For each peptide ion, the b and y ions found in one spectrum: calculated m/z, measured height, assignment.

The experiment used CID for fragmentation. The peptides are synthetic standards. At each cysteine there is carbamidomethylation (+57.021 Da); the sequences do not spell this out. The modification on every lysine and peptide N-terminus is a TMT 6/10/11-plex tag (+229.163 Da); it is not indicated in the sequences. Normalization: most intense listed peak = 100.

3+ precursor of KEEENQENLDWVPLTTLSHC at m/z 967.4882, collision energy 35
316.11 3 y2
358.74 1 b2^2
403.14 5 y3
423.26 3 b3^2
487.78 2 b4^2
516.22 2 y4
544.80 2 b5^2
587.43 2 b1
608.83 9 b6^2
617.27 4 y5
664.82 2 y11^2
673.35 23 b7^2
716.47 4 b2
718.32 6 y6
721.36 4 y12^2
730.38 22 b8^2
778.38 2 y13^2
786.92 21 b9^2
831.40 3 y7
844.43 95 b10^2
845.51 100 b3
906.93 3 y15^2
928.46 83 y8
937.47 24 b11^2
974.56 4 b4
987.00 59 b12^2
1027.52 15 y9
1028.48 8 y17^2
1035.53 3 b13^2
1088.60 3 b5
1092.07 3 b14^2
1093.00 5 y18^2
1142.60 4 b15^2
1213.60 17 y10
1216.66 4 b6
1249.66 2 b17^2
1293.18 3 b18^2
1328.63 11 y11
1345.70 3 b7
1441.71 3 y12
1459.74 1 b8
1555.76 3 y13
1572.83 1 b9
1687.85 2 b10
1973.00 4 b12

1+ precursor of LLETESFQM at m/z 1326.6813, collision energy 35
456.34 9 b2
585.38 25 b3
641.26 1 y5
686.43 14 b4
815.47 50 b5
902.50 46 b6
984.43 1 y8
1049.57 39 b7
1177.63 100 b8

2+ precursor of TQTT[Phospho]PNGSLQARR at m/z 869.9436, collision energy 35
365.72 1 y6^2
402.26 2 y3
459.28 4 b2
530.32 3 y4
560.32 5 b3
643.40 100 y5
704.84 1 y12^2
730.43 3 y6
741.34 7 b4
782.89 16 b12^2
787.45 11 y7
838.39 28 b5
952.43 4 b6
998.55 90 y9
1009.46 2 b7
1179.56 2 y10
1280.61 3 y11
1337.63 2 b10
1408.67 2 y12
1564.77 8 b12